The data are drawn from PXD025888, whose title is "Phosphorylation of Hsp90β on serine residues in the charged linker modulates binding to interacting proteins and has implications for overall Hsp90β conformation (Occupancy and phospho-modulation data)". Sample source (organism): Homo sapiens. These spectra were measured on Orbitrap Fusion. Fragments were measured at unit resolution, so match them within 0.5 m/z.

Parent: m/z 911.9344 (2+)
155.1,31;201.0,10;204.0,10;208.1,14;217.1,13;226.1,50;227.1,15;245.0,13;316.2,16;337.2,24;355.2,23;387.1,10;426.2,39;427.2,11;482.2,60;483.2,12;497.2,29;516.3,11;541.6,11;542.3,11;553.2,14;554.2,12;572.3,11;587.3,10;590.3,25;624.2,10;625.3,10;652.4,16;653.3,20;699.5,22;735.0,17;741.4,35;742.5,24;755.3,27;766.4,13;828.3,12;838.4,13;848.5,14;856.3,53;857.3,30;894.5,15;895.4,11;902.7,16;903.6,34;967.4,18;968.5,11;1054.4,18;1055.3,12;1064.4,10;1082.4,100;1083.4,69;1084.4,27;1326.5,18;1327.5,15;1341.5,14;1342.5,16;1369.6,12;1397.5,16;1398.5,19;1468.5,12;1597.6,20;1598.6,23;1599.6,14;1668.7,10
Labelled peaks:
* 155.1 = y1 +K(+8.01)
* 226.1 = y2 +A
* 355.2 = y3 +E
* 426.2 = y4 +A
* 497.2 = y5 +A
* 741.4 = y7 +PF
* 967.4 = y9 +PE
* 1341.5 = y13
* 482.2 = b4
* 755.3 = b7 +GSE
* 856.3 = b8 +T
* 1082.4 = b10 +PE
* 1326.5 = b12 +PF
* 1397.5 = b13 +A
* 1468.5 = b14 +A
* 735.0 = b14²⁺
* 1597.6 = b15 +E
* 1668.7 = b16 +A
* 208.1 = y2-H2O
* 337.2 = y3-H2O
* 838.4 = b8-H2O
* 1064.4 = b10-H2O
* 828.3 = a8
* 1054.4 = a10
* 1369.6 = a13
* 590.3 = b11²⁺ or y11-H2O²⁺
* 902.7 = precursor-H2O²⁺
* 427.2 = y4+i
* 483.2 = b4+i
* 857.3 = b8+i
* 968.5 = y9+i
* 1083.4 = b10+i
* 1327.5 = b12+i
* 1598.6 = b15+i
Best match: R(+10.01)EADGSETPEPFAAEAK(+8.01), 99%
Mods: a heavy SILAC label on R1 and a heavy SILAC label on K17 | Formula: C64[13C]12H117N15[15N]6O30 | Calculated mass: 1821.8500 Da | Share of listed intensity explained: 67% | Cleavages seen: 9 of 16 | Protein: Staphylococcal nuclease domain-containing protein 1 (SND1, Q7KZF4) | Residues: 233-249 | Measured neutral mass: 1821.854 Da